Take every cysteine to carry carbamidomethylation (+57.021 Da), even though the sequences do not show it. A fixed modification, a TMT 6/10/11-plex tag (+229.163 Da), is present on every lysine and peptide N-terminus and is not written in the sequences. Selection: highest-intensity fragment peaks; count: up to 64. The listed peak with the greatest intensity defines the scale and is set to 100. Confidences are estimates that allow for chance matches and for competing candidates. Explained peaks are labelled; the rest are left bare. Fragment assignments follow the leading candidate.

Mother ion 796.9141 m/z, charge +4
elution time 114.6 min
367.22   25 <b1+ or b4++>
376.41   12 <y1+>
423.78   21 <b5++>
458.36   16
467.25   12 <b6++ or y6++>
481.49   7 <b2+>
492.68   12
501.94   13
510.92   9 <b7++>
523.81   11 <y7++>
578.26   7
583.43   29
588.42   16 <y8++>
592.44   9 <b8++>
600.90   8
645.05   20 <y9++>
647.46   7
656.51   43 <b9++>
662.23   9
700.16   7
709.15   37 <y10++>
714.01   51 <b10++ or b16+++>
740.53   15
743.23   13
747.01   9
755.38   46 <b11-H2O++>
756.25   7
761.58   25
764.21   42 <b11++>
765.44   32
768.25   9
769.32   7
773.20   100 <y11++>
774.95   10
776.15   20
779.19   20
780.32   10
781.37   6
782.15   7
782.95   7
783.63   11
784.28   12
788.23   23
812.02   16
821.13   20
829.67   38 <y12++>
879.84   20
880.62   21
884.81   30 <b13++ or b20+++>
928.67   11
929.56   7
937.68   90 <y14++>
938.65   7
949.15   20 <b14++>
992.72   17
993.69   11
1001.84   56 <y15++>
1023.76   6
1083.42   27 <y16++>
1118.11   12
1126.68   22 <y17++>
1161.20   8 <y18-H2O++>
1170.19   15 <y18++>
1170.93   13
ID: HNHDLSSYQDTIQQLENELRGTK, probability 0.99
Chemical formula: C130[13C]8H220N38[15N]2O46; Calculated monoisotopic mass: 3183.6314 Da; Bonds covered: 13 of 22; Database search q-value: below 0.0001; Source protein: Neurofilament medium polypeptide (Nefm, P08553); Taxon: Mus musculus; Measured neutral mass: 3183.627 Da; Stretches of unproven order: H1-N2, H3-L5, D10-T11, N17-T22

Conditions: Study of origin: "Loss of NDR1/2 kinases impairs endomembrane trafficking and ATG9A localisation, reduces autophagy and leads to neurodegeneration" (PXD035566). The sample was taken from Mus musculus. Conditions of this sample: strain: C57BL/6J background; material: hippocampus; time: postnatal day 20; extract: total proteome (phospho-enrichment flow-through), high-pH reversed-phase fraction; tmt mix: 5 control and 5 Ndr1/2 double knockout hippocampi; fraction: high-pH fraction 4. The digestion used trypsin. Spectra were acquired by CID fragmentation; the instrument was Orbitrap Eclipse. Fragment m/z values are accurate only to about 0.5.